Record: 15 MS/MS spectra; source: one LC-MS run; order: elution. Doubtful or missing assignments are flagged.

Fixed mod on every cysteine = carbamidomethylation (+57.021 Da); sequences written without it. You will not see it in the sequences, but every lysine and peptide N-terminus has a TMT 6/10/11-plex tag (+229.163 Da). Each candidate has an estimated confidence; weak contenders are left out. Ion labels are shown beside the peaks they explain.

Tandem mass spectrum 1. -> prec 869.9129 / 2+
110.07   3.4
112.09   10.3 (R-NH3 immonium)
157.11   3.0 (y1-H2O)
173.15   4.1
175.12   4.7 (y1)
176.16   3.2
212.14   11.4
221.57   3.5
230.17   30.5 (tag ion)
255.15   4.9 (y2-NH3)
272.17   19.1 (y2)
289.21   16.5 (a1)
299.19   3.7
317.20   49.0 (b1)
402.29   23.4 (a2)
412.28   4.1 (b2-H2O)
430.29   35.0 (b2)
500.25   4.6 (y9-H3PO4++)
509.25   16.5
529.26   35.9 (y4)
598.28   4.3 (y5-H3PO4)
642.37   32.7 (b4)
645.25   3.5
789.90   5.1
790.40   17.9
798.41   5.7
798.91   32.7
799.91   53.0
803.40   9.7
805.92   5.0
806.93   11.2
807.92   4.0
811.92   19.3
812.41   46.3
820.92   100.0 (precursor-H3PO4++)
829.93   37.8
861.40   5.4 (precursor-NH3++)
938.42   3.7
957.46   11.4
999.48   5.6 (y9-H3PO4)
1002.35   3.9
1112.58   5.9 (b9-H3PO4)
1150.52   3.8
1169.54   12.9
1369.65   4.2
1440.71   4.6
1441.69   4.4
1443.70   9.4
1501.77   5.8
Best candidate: SLPDSGRTS[+79.9663]PCPR
Probability correct: 0.90
Alternative assignments: SLPDS[+79.9663]GRTSPCPR (0.05)

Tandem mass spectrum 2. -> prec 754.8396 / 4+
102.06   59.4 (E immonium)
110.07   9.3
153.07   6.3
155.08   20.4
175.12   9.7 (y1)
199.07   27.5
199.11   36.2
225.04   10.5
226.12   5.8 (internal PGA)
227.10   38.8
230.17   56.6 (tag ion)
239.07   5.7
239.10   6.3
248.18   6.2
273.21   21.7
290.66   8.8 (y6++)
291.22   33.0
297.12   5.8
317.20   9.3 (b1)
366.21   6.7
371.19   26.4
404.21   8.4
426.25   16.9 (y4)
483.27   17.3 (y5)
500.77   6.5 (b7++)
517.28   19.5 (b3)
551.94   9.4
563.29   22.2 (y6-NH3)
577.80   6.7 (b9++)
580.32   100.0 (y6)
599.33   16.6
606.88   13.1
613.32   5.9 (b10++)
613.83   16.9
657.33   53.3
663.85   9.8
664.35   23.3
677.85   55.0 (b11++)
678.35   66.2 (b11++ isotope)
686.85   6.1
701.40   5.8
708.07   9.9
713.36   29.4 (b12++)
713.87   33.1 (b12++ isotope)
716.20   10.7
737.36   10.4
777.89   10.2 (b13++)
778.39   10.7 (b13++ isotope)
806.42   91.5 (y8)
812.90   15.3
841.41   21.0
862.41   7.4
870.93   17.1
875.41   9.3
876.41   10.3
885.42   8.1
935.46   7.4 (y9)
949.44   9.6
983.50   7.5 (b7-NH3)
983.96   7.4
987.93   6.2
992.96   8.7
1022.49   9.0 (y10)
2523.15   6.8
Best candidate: SAEPTREPGAEAES[+79.9663]GSESEPEPGPGPR
Probability correct: 0.50
Alternative assignments: SAEPTREPGAEAESGS[+79.9663]ESEPEPGPGPR (0.45)

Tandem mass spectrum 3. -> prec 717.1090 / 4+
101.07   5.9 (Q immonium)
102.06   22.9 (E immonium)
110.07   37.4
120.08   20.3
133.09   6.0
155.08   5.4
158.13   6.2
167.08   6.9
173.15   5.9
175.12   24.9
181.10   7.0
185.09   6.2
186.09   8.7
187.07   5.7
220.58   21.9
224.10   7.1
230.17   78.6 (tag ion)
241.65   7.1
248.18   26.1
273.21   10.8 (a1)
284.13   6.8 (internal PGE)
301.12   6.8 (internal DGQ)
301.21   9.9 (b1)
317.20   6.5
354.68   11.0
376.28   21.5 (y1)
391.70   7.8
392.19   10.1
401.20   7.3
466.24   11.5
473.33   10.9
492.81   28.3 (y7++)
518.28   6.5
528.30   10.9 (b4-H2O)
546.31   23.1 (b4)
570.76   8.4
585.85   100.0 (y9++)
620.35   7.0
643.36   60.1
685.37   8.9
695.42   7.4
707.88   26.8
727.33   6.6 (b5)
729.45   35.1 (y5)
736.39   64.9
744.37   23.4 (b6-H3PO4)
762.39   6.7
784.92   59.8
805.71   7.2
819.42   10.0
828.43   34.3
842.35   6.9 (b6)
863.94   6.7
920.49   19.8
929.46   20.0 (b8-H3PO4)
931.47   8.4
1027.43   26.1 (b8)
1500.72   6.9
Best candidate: ASSAT[+79.9663]DGQLASPGENGEVRPGQAK
Probability correct: 0.40
Alternative assignments: AS[+79.9663]SATDGQLASPGENGEVRPGQAK (0.25); ASS[+79.9663]ATDGQLASPGENGEVRPGQAK (0.20)

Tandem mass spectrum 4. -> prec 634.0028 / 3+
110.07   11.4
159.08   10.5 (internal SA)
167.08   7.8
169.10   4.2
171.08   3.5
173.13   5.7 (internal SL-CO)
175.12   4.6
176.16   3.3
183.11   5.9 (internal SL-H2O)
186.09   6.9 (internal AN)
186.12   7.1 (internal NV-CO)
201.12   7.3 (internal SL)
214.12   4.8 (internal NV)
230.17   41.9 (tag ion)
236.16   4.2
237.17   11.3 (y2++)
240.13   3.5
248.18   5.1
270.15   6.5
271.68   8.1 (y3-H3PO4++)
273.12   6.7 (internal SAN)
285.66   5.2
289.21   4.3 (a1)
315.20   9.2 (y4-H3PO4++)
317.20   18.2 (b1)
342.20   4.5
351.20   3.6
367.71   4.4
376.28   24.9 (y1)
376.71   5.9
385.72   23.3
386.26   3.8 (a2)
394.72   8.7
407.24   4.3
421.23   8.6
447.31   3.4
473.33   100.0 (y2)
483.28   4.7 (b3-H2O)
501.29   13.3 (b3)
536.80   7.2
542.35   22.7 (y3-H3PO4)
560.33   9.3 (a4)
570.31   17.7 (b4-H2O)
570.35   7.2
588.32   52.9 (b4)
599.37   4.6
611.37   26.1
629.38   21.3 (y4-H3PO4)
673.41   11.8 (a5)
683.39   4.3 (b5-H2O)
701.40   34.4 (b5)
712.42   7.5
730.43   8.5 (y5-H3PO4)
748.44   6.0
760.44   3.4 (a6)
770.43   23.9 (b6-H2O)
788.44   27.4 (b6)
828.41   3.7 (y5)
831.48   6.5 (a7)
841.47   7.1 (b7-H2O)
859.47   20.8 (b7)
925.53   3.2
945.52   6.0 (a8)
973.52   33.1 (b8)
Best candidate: SPSSLSANVTSS[+79.9663]PK
Probability correct: 0.99

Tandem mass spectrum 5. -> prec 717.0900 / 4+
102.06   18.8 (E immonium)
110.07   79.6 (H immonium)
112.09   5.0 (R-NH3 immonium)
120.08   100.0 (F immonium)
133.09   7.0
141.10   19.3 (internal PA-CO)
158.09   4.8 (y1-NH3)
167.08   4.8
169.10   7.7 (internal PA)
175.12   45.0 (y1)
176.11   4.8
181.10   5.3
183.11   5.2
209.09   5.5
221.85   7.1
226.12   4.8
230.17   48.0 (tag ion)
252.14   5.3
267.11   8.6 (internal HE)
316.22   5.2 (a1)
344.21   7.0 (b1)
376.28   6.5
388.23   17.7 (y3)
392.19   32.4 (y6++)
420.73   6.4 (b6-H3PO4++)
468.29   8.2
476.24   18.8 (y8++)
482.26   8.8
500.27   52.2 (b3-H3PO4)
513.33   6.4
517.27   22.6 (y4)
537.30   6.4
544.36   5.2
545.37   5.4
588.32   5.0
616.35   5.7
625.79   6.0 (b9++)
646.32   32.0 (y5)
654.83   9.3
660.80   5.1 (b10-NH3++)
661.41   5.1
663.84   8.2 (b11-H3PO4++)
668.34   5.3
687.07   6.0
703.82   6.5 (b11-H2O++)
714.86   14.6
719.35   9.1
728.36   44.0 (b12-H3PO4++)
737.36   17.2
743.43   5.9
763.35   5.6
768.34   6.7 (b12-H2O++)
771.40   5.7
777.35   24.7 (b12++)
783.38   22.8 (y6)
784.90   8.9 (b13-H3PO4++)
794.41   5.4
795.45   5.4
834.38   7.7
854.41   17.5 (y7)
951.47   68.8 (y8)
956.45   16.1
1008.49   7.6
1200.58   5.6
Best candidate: NSS[+79.9663]PRSPTNSSEIFTPAHEENVR
Probability correct: 0.70
Alternative assignments: NS[+79.9663]SPRSPTNSSEIFTPAHEENVR (0.20); NSSPRS[+79.9663]PTNSSEIFTPAHEENVR (0.05)

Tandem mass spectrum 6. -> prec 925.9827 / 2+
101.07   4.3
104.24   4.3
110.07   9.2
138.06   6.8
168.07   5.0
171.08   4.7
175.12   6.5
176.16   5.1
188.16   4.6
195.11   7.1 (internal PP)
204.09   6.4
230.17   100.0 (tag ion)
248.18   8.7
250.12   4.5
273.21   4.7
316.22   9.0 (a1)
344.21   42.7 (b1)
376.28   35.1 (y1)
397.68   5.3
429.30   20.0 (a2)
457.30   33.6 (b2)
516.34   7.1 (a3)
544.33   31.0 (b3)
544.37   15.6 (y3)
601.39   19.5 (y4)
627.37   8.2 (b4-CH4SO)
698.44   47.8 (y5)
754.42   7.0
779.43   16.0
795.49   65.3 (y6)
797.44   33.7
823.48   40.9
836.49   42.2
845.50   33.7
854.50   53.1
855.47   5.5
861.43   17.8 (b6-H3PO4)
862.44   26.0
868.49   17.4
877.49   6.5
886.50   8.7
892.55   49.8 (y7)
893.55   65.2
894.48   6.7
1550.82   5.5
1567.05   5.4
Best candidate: NLSM[+15.9949]TS[+79.9663]PPPGPAK
Probability correct: 0.80
Alternative assignments: NLSM[+15.9949]T[+79.9663]SPPPGPAK (0.15)

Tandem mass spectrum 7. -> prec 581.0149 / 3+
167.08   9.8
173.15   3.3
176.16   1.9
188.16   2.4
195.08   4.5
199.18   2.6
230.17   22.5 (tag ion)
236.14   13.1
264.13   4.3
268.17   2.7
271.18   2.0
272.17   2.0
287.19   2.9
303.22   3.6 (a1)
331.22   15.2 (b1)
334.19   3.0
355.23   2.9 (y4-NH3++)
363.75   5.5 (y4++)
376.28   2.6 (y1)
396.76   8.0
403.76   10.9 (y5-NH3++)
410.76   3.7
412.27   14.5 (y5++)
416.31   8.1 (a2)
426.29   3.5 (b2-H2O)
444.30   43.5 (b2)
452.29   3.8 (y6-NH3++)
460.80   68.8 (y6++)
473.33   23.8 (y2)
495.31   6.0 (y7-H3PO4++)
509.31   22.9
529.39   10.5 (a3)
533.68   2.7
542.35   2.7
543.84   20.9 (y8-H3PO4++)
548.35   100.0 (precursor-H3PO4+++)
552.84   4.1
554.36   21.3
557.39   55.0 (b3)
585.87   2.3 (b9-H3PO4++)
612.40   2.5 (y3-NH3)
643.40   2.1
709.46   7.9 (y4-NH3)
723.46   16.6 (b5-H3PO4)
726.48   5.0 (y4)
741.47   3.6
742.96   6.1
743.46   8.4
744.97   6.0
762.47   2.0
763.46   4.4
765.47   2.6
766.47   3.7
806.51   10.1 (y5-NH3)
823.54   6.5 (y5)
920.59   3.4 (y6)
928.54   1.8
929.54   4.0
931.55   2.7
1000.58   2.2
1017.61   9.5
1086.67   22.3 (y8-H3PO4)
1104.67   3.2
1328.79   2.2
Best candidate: TLIPS[+79.9663]PPPRPK
Probability correct: 0.99

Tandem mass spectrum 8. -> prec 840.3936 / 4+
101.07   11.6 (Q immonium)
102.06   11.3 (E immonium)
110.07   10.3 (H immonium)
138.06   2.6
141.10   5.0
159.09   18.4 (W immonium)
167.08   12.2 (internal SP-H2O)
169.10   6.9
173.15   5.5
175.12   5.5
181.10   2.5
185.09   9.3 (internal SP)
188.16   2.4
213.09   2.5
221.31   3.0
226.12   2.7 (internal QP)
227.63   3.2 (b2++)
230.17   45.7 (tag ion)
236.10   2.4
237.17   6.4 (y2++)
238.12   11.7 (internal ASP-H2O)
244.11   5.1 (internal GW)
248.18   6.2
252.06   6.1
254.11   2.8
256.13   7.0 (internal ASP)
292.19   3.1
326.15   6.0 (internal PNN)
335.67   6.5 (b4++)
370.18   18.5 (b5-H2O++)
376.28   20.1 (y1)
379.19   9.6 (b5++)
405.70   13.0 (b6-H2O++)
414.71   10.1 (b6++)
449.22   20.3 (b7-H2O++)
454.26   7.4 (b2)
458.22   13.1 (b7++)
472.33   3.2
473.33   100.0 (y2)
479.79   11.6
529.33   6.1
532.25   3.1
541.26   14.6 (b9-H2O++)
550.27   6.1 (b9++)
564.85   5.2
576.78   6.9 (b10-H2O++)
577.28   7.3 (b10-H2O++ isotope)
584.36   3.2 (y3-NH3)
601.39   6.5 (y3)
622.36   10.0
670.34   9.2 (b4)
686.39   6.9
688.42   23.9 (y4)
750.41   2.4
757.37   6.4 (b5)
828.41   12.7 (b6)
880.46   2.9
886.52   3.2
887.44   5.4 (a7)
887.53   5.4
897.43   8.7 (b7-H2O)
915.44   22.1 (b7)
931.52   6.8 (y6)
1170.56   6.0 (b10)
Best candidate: SHSESASPSALSSS[+79.9663]PNNLS[+79.9663]PTGWSQPK
Probability correct: 0.30
Alternative assignments: SHSESASPS[+79.9663]ALSSSPNNLS[+79.9663]PTGWSQPK (0.10); SHSESASPSALS[+79.9663]SSPNNLS[+79.9663]PTGWSQPK (0.10); SHSESASPSALSS[+79.9663]SPNNLS[+79.9663]PTGWSQPK (0.10)

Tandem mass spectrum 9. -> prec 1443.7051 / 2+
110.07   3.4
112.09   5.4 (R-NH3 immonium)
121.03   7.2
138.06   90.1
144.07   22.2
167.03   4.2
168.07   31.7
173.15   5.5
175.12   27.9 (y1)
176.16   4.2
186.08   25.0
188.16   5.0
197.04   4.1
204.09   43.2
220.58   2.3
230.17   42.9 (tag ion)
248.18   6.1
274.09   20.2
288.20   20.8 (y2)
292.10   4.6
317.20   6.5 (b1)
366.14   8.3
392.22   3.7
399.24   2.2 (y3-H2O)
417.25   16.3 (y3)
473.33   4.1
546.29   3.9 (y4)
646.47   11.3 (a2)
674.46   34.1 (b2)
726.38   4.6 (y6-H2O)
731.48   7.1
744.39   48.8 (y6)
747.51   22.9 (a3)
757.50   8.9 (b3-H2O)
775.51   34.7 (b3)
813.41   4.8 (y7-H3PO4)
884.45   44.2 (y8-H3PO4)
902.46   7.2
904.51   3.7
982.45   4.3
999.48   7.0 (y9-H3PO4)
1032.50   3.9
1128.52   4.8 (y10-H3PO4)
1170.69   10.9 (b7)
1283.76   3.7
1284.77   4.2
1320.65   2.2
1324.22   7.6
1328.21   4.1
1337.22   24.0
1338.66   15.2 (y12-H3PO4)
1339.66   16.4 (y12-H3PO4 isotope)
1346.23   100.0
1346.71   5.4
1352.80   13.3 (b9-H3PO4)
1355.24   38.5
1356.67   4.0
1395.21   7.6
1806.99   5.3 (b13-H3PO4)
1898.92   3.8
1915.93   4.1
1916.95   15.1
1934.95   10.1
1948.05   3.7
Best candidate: SKTPPSNLS[+79.9663]PIEDAS[+79.9663]PTEELR
Probability correct: 0.99

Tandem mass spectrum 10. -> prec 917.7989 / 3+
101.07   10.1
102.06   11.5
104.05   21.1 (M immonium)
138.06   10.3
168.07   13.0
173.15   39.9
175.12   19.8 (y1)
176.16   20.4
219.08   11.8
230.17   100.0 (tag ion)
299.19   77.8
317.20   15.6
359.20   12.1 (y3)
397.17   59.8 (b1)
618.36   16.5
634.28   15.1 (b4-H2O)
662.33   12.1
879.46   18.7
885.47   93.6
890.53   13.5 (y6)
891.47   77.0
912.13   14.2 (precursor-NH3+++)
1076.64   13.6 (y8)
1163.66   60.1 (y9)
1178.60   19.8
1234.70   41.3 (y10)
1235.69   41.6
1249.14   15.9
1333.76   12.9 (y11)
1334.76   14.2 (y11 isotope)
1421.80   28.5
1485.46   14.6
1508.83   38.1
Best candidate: S[+79.9663]PSASSLSSMSSVASSVSSKPSR
Probability correct: 0.85

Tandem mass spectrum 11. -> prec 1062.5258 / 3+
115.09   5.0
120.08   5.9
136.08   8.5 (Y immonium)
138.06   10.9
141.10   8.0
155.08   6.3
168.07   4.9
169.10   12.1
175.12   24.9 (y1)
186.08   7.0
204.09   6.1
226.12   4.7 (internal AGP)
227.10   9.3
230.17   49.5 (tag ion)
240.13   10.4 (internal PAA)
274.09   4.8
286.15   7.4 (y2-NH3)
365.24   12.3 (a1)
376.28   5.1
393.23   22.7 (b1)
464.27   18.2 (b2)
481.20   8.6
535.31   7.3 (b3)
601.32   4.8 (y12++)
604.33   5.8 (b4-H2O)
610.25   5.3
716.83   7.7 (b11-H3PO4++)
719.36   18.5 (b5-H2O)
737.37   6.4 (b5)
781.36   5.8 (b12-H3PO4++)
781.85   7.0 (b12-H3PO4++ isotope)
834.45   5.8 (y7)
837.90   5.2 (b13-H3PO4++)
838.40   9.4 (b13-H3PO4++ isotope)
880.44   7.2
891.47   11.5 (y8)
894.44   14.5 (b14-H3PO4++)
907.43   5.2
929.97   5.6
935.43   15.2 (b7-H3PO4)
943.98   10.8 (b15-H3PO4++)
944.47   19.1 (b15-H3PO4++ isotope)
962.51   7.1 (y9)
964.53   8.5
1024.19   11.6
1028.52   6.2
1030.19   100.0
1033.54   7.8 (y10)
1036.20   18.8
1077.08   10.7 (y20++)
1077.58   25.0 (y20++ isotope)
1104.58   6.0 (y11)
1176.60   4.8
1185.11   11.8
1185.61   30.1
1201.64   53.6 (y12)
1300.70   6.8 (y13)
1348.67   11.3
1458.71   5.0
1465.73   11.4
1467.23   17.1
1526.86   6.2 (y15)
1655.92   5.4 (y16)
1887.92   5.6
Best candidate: YAASDS[+79.9663]EPERDELLVPAAAGPYATVQR
Probability correct: 0.55
Alternative assignments: YAAS[+79.9663]DSEPERDELLVPAAAGPYATVQR (0.45)

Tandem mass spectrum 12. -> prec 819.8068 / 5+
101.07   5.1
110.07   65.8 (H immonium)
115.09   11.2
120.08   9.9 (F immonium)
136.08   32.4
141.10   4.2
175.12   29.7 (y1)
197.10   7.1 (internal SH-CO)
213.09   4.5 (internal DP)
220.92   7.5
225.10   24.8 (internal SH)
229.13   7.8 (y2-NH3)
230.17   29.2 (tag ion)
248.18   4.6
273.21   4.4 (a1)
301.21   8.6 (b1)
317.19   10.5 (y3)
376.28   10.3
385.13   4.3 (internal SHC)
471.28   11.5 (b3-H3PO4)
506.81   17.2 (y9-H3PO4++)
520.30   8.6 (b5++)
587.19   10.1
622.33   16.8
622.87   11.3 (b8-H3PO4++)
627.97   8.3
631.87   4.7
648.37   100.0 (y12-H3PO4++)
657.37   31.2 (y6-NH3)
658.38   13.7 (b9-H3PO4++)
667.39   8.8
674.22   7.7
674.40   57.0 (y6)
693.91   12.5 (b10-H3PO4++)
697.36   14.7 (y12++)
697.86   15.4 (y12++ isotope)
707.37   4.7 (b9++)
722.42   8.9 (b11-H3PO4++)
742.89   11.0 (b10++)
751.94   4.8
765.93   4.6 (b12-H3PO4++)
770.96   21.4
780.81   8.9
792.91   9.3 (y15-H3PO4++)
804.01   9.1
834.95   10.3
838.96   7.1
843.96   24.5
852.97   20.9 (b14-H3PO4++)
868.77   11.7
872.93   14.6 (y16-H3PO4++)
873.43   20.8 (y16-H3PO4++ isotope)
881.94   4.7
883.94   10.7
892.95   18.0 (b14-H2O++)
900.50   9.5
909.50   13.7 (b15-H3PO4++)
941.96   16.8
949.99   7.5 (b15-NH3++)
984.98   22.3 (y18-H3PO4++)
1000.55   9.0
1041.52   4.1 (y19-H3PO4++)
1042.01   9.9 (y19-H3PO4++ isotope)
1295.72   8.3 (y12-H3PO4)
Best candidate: ATS[+79.9663]LKSSEAAGSSSLISHCSSDPADRLS[+79.9663]PFLAAR
Probability correct: 0.55
Alternative assignments: AT[+79.9663]SLKSSEAAGSSSLISHCSSDPADRLS[+79.9663]PFLAAR (0.35); ATSLKS[+79.9663]SEAAGSSSLISHCSSDPADRLS[+79.9663]PFLAAR (0.05)

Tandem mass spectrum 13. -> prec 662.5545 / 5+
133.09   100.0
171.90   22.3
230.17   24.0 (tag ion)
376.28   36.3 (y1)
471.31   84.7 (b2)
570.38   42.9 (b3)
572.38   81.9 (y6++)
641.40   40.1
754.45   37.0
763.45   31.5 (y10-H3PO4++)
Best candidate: LQVPTPEEM[+15.9949]SNLTPESS[+79.9663]PELAKK
Probability correct: 0.35
Alternative assignments: LQVPTPEEM[+15.9949]SNLTPES[+79.9663]SPELAKK (0.10); LQVPT[+79.9663]PEEM[+15.9949]SNLTPESSPELAKK (0.10)

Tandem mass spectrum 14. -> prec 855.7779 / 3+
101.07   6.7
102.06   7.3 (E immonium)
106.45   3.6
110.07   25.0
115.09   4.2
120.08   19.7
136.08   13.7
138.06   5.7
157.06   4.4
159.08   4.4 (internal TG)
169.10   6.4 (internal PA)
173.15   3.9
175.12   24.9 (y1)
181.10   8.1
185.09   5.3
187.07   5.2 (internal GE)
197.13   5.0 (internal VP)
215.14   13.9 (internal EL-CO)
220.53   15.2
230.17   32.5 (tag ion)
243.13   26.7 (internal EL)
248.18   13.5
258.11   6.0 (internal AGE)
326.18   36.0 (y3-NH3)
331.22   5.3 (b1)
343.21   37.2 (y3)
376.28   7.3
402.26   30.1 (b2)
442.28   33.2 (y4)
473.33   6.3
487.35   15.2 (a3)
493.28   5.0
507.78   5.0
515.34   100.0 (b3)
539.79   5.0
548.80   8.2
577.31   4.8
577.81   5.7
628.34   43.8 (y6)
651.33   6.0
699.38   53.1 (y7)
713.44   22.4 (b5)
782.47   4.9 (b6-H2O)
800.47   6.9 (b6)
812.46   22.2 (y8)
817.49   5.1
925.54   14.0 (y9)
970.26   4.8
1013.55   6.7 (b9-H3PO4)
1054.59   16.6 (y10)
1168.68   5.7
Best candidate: TALPTSGS[+79.9663]STGELELLAGEVPAR
Probability correct: 0.50
Alternative assignments: TALPTSGSS[+79.9663]TGELELLAGEVPAR (0.35); TALPTS[+79.9663]GSSTGELELLAGEVPAR (0.10)

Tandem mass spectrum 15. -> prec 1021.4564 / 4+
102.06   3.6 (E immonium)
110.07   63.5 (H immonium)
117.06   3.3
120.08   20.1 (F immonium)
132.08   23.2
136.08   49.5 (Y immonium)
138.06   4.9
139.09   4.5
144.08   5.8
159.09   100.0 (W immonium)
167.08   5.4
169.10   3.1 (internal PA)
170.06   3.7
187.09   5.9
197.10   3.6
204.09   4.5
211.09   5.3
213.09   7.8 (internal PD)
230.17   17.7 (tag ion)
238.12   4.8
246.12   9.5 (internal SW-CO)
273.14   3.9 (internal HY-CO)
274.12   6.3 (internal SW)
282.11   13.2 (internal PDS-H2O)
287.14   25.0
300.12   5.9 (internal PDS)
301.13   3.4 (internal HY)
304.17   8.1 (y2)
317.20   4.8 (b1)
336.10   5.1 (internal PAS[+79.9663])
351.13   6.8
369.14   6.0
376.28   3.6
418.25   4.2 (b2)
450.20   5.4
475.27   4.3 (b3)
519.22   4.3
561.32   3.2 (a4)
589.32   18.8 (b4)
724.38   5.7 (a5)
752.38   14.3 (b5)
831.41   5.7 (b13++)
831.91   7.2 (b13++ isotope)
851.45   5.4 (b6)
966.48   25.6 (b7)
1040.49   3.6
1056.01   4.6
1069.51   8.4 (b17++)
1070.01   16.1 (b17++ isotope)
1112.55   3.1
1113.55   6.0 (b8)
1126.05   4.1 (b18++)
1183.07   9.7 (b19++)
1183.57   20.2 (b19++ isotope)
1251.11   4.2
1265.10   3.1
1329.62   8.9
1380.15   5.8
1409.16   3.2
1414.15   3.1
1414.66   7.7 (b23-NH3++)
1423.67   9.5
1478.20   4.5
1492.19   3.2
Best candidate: STGNYVDFYSAARPYSELNYETSHYPAS[+79.9663]PDSWV
Probability correct: 0.50
Alternative assignments: STGNYVDFYSAARPYSELNYETS[+79.9663]HYPASPDSWV (0.10); STGNYVDFYSAARPYSELNYETSHY[+79.9663]PASPDSWV (0.10); STGNYVDFYSAARPYSELNY[+79.9663]ETSHYPASPDSWV (0.05)

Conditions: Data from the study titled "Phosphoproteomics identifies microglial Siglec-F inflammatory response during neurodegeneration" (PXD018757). The sample was obtained from Mus musculus. Phosphoproteomics of mouse models of neurodegeneration (CK-p25, 5XFAD, Tau P301S) in hippocampus and cortex, compared with wild-type or control mice. TMT-multiplexed peptides were enriched for phosphotyrosine, MAPK/CDK substrate motifs or global phosphopeptides. Urea lysis, trypsin digestion, TMT 6/10-plex labelling, pTyr IP plus IMAC, pSer/pThr motif IP, high-pH fractionation, Fe-NTA; nanoLC-MS/MS on Q Exactive Plus/HF-X Orbitrap, HCD. Recorded for this sample: method: TMT labelled, phosphopeptide enrichment, LC-MS/MS. The protein sample was treated with trypsin for digestion. Fragmentation was done with HCD.